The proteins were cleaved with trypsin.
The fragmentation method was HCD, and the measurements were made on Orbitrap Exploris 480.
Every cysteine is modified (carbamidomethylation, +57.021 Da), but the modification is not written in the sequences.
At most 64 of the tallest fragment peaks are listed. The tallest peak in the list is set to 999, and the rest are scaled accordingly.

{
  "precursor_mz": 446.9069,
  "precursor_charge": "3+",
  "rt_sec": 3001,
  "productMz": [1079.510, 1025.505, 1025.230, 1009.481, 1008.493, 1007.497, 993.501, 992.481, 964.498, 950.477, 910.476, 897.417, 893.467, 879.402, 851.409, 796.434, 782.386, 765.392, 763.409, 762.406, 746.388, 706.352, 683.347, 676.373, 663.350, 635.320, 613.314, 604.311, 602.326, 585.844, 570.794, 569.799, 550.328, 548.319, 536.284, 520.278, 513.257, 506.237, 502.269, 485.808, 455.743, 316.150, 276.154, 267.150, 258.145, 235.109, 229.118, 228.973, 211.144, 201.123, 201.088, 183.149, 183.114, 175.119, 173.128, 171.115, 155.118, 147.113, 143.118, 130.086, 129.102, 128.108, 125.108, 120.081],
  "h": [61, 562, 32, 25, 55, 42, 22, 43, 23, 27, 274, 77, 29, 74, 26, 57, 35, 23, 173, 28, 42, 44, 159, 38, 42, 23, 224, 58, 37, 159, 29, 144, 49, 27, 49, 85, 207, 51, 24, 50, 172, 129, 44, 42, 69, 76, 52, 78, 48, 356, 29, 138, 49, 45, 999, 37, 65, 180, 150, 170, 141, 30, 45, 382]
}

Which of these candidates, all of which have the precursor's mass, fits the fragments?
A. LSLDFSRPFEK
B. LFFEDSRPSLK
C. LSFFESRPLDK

A fits best. The b and y ion matches total 12 for A, 4 for B and 5 for C.

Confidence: 99%
Explained peaks: [(147.113, "y1"), (276.154, "y2"), (520.278, "y4"), (676.373, "y5"), (763.409, "y6"), (910.476, "y7"), (455.743, "y7++"), (1025.505, "y8"), (513.257, "y8++"), (569.799, "y9++"), (613.314, "y10++"), (201.123, "b2"), (129.102, "y1-H2O"), (130.086, "y1-NH3"), (258.145, "y2-H2O"), (502.269, "y4-H2O"), (746.388, "y6-NH3"), (1007.497, "y8-H2O"), (604.311, "y10-H2O++"), (183.114, "b2-H2O"), (173.128, "a2"), (229.118, "int. LD"), (235.109, "int. FS"), (316.150, "int. SLD"), (506.237, "int. DFSR"), (120.081, "imm(F)")]